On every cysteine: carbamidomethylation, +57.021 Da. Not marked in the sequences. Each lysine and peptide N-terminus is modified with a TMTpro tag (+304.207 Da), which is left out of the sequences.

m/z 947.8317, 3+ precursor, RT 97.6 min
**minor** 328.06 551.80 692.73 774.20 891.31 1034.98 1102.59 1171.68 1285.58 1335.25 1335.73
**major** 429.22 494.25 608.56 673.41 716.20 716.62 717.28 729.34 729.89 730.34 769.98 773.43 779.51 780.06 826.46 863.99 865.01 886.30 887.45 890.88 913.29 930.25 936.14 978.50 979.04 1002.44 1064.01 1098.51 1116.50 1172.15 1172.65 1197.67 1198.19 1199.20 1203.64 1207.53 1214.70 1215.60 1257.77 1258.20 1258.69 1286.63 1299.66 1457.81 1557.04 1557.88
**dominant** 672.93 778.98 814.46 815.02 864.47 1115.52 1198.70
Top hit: ALLEQGADIEIVAVNDLGDTATTAH
Match confidence: good, 90%
Modifications: only the fixed ones | Theoretical neutral mass: 2840.4728 Da | Mass error: +0.2 ppm | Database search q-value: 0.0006
Peaks accounted for: 328.06 (y3); 429.22 (y4); 692.73 (y14++); 716.20 (y7); 769.98 (b12-H2O++); 773.43 (y8); 778.98 (b12++); 864.47 (b14++); 886.30 (y9); 978.50 (b16++); 1034.98 (b17++); 1064.01 (b18++); 1098.51 (y11-NH3); 1102.59 (b8); 1115.52 (y11); 1116.50 (y11 iso1); 1171.68 (b20++); 1197.67 (b9-H2O); 1198.19 (b21-H2O++); 1207.53 (b21++); 1214.70 (y12); 1215.60 (b9); 1257.77 (b22++); 1285.58 (y13); 1457.81 (b11); 1557.04 (b12); 1557.88 (b12 iso1)

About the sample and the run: The material is from Streptomyces formicae. Recorded for this sample: material: whole-cell biomass; medium: SFM agar; time: 5 days growth. Digest: trypsin. The instrument in this experiment was Orbitrap Eclipse; ions were fragmented by CID. Expect fragment mass errors of up to 0.5 m/z.